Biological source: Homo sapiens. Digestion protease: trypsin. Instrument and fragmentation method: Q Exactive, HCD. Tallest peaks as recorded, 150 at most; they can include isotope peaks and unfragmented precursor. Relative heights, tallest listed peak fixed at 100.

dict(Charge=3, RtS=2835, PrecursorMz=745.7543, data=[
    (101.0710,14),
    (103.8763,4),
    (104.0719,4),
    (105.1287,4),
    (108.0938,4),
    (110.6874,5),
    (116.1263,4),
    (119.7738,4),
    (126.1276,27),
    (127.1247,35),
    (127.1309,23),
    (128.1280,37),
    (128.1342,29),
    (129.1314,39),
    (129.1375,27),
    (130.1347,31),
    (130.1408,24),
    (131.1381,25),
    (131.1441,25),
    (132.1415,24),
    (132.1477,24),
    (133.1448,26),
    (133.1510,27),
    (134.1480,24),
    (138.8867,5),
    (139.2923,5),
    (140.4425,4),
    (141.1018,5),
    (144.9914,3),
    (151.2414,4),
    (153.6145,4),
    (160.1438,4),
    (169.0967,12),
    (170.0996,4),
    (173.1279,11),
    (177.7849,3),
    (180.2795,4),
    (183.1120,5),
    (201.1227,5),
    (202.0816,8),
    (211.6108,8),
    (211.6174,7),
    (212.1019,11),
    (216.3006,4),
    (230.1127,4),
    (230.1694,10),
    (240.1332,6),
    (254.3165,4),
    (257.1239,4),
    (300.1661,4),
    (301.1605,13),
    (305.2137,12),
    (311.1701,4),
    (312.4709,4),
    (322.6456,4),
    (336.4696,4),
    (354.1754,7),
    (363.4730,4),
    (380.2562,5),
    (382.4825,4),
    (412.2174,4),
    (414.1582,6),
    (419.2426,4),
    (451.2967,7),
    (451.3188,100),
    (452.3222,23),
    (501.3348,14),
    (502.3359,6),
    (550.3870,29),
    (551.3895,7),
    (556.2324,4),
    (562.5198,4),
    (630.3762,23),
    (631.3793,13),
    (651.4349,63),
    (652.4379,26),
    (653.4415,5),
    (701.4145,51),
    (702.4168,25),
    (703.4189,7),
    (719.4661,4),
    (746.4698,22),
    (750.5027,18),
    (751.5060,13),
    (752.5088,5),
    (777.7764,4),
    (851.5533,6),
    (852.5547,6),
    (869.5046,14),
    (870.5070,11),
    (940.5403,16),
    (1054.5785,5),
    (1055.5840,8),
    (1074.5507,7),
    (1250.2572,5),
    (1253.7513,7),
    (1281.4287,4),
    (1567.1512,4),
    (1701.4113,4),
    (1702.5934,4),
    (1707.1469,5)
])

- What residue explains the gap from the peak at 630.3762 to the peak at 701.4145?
  The distance between the peaks is 71.0383, which fits the residue mass of alanine (A), 71.0371.

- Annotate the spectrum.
  y1+	451.3188
y2+	550.3870
y3+	651.4349
y4+	750.5027
y5+	851.5533
b2+	501.3348
b3+	630.3762
b4+	701.4145
b6+	869.5046
b7+	940.5403
b8+	1054.5785
int. AP-CO	141.1018
int. AP	169.0967
int. TV-CO	173.1279
int. TV-H2O	183.1120
int. TV	201.1227
int. NS	202.0816
int. QT-H2O	212.1019
int. QT	230.1127
int. APA	240.1332
int. AAN	257.1239
int. APAA	311.1701
int. PAAN	354.1754
int. PAANSD	556.2324
Q immonium	101.0710
tag ion	305.2137
reporter ion	126.1276
reporter ion	127.1247
reporter ion	127.1309
reporter ion	128.1280
reporter ion	128.1342
reporter ion	129.1314
reporter ion	129.1375
reporter ion	130.1347
reporter ion	130.1408
reporter ion	131.1381
reporter ion	131.1441
reporter ion	132.1415
reporter ion	132.1477
reporter ion	133.1448
reporter ion	133.1510
reporter ion	134.1480
int. AP 13C	170.0996
y1+ 13C	452.3222
b2+ 13C	502.3359
y2+ 13C	551.3895
b3+ 13C	631.3793
y3+ 13C	652.4379
y3+ 13C2	653.4415
b4+ 13C	702.4168
b4+ 13C2	703.4189
y4+ 13C	751.5060
y4+ 13C2	752.5088
y5+ 13C	852.5547
b6+ 13C	870.5070

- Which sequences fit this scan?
  (tmtpro)-PVEAPAANSDQTVTVK(tmtpro) (firm, 99%)

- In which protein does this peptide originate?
  Brain acid soluble protein 1 (BASP1, P80723), residues 211 to 226.